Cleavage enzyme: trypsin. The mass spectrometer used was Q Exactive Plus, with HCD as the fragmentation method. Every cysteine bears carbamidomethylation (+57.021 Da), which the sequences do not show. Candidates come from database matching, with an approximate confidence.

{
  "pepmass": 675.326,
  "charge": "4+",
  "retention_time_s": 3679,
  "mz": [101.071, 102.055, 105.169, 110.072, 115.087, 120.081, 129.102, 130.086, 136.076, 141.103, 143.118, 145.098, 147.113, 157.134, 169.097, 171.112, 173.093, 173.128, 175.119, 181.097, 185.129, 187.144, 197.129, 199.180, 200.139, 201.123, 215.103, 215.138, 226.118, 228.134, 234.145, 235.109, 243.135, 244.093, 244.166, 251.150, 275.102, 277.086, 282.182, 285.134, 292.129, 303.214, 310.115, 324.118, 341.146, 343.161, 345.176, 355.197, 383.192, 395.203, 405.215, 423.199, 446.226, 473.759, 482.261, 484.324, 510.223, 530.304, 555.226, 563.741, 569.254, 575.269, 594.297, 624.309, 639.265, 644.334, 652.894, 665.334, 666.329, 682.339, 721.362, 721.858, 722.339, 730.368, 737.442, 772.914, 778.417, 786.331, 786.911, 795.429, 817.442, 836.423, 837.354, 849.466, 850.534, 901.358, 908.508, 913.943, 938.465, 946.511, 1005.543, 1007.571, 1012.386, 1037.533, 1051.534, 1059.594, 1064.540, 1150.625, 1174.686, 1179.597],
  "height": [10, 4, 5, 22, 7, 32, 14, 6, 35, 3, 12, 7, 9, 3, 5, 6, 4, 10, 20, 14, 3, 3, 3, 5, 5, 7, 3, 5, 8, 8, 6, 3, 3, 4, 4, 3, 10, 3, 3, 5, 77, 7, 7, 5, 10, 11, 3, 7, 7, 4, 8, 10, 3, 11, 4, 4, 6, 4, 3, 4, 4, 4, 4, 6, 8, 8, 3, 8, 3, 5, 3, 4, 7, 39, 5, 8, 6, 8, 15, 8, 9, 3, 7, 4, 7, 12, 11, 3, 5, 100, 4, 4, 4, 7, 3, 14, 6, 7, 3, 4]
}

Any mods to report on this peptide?
Yes, it carries oxidation on M21.

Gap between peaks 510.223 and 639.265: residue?
Taking the difference yields 129.042, in agreement with glutamate (E), residue mass 129.043.

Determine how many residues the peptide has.
Number of residues: 24.

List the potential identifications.
TANSHLSNLVLHGDIPQDFEM(+15.99)ESK [99%]

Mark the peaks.
Q immonium at 101.071 | E immonium at 102.055 | H immonium at 110.072 | F immonium at 120.081 | y(1)-H2O at 129.102 | y(1)-NH3 at 130.086 | a(2) at 145.098 | y(1) at 147.113 | b(2) at 173.093 | y(2) at 234.145 | int. HGD at 310.115 | int. PQD at 341.146 | y(3)-H2O at 345.176 | int. GDIP at 383.192 | int. LHGD at 423.199 | y(4)-CH4SO at 446.226 | y(4) at 510.223 | y(9)-NH3^2+ at 555.226 | y(9)^2+ at 563.741 | y(5)-CH4SO at 575.269 | b(6) at 624.309 | y(5) at 639.265 | b(12)^2+ at 644.334 | b(14)-H2O^2+ at 721.362 | b(14)-NH3^2+ at 721.858 | y(6)-CH4SO at 722.339 | b(14)^2+ at 730.368 | y(6) at 786.331 | b(15)^2+ at 786.911 | y(7) at 901.358 | b(9) at 938.465 | y(8)-NH3 at 1012.386 | b(10) at 1037.533 | b(11) at 1150.625